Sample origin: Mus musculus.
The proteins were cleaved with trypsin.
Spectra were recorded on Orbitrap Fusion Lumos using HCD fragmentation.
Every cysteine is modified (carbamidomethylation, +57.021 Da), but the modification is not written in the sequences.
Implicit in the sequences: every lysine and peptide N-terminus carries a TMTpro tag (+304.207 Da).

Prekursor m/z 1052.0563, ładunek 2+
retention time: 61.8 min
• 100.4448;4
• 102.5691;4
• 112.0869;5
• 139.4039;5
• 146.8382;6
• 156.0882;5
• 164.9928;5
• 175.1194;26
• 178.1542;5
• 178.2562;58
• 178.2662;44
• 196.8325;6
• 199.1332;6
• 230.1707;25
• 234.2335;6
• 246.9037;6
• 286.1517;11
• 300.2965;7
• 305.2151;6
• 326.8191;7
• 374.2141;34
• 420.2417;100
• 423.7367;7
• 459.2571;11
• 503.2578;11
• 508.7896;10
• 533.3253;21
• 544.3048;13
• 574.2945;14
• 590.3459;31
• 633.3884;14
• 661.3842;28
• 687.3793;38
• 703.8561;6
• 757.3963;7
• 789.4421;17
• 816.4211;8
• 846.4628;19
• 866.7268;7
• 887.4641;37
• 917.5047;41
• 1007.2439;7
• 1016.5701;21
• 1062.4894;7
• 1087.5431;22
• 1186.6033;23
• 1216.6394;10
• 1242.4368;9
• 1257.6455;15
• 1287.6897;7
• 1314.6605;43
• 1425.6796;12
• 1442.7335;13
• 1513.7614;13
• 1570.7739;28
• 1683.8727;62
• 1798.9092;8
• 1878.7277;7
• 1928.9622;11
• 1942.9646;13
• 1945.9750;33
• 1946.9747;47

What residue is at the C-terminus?
Arginine, written R.

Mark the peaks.
175.1194 -> y(1) +R; 374.2141 -> y(3) +AQ; 503.2578 -> y(4) +E; 574.2945 -> y(5) +A; 687.3793 -> y(6) +L; 816.4211 -> y(7) +E; 887.4641 -> y(8) +A; 1087.5431 -> y(10) +AE; 1186.6033 -> y(11) +V; 1257.6455 -> y(12) +A; 1314.6605 -> y(13) +G; 1442.7335 -> y(14) +Q; 1513.7614 -> y(15) +A; 1570.7739 -> y(16) +G; 1683.8727 -> y(17) +L; 420.2417 -> b(1) +D; 533.3253 -> b(2) +L; 590.3459 -> b(3) +G; 661.3842 -> b(4) +A; 789.4421 -> b(5) +Q; 846.4628 -> b(6) +G; 917.5047 -> b(7) +A; 1016.5701 -> b(8) +V; 1216.6394 -> b(10) +AE; 1287.6897 -> b(11) +A; 286.1517 -> y(2)-NH3; 1425.6796 -> y(14)-NH3; 633.3884 -> a(4); 112.0869 -> imm. R-NH3; 305.2151 -> whole tag

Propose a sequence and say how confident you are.
DLGAQGAVAEAELAEAQR
Assignment confidence: high